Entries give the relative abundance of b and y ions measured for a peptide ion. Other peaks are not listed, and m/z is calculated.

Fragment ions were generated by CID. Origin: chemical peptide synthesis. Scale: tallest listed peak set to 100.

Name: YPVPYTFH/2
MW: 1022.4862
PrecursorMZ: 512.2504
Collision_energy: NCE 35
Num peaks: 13
156.077 3 y1
261.123 24 b2
303.145 1 y2
332.658 10 y5 2+
360.192 30 b3
382.192 17 y6 2+
404.193 2 y3
430.719 19 y7 2+
567.256 3 y4
664.309 100 y5
763.377 21 y6
860.430 4 y7
868.424 6 b7

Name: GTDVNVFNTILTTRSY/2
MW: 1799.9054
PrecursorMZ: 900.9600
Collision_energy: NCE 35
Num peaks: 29
373.172 8 b4
425.214 29 y3
487.215 6 b5
526.262 39 y4
534.788 2 y9 2+
586.283 23 b6
627.310 100 y5
657.856 2 y11 2+
714.878 2 y12 2+
733.352 13 b7
740.394 97 y6
764.412 6 y13 2+
766.907 54 b14 2+
810.423 39 b15 2+
821.925 4 y14 2+
847.394 11 b8
853.478 25 y7
872.449 3 y15 2+
948.442 10 b9
954.525 24 y8
1061.526 26 b10
1068.568 37 y9
1174.610 31 b11
1215.637 94 y10
1275.658 16 b12
1314.705 17 y11
1376.706 11 b13
1428.748 25 y12
1532.807 3 b14

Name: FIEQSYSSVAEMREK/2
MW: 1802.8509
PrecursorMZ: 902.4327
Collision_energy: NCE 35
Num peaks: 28
276.155 8 y2
390.202 14 b3
432.257 14 y3
475.242 3 y8 2+
518.261 11 b4
563.297 47 y4
600.290 14 y10 2+
605.293 19 b5
643.806 11 y11 2+
692.340 39 y5
707.835 28 y12 2+
763.377 100 y6
764.859 14 b13 2+
772.357 75 y13 2+
829.380 33 b14 2+
855.388 25 b7
862.445 28 y7
949.477 39 y8
1036.509 67 y9
1041.489 6 b9
1112.526 6 b10
1199.573 36 y10
1241.568 11 b11
1286.604 53 y11
1414.663 8 y12
1528.710 6 b13
1543.706 11 y13
1657.753 3 b14

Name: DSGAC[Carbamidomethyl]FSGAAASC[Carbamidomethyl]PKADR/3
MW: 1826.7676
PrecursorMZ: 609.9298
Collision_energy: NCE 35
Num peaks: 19
203.066 2 b2
260.088 5 b3
331.125 11 b4
373.684 3 y6 2+
417.200 3 y7 2+
452.719 6 y8 2+
488.237 7 y9 2+
489.278 4 y4
491.155 8 b5
523.756 8 y10 2+
552.267 21 y11 2+
586.331 2 y5
595.783 29 y12 2+
638.224 6 b6
669.317 33 y13 2+
725.256 3 b7
749.332 100 y14 2+
784.851 13 y15 2+
813.362 37 y16 2+

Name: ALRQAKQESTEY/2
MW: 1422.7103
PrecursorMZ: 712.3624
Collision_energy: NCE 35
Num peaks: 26
311.124 7 y2
334.714 2 b6 2+
341.230 24 b3
398.743 5 b7 2+
412.171 7 y3
463.264 15 b8 2+
469.288 15 b4
499.203 6 y4
506.780 7 b9 2+
540.325 77 b5
542.251 2 y9 2+
557.304 41 b10 2+
620.302 11 y10 2+
621.826 79 b11 2+
628.246 7 y5
668.420 100 b6
676.844 8 y11 2+
756.305 18 y6
796.479 39 b7
884.400 12 y7
925.521 61 b8
955.437 6 y8
1012.553 15 b9
1083.495 5 y9
1113.601 11 b10
1242.644 1 b11

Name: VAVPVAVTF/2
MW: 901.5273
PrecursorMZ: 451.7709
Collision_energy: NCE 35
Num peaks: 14
166.086 19 y1
171.113 5 b2
267.134 58 y2
270.181 16 b3
366.202 33 y3
367.234 8 b4
437.239 39 y4
466.302 14 b5
536.308 2 y5
537.340 64 b6
633.361 48 y6
636.408 100 b7
732.429 1 y7
737.456 34 b8

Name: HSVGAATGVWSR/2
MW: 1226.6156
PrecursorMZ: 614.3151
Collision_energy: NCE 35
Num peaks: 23
225.098 36 b2
324.167 14 b3
341.169 7 b8 2+
353.188 2 y6 2+
381.188 7 b4
424.225 5 y8 2+
448.230 10 y3
452.225 12 b5
452.735 2 y9 2+
483.743 5 b10 2+
523.262 12 b6
547.299 5 y4
604.320 10 y5
624.310 5 b7
705.368 26 y6
776.405 31 y7
780.400 7 b9
847.442 14 y8
904.464 95 y9
966.479 2 b10
1003.532 100 y10
1053.511 5 b11
1090.564 48 y11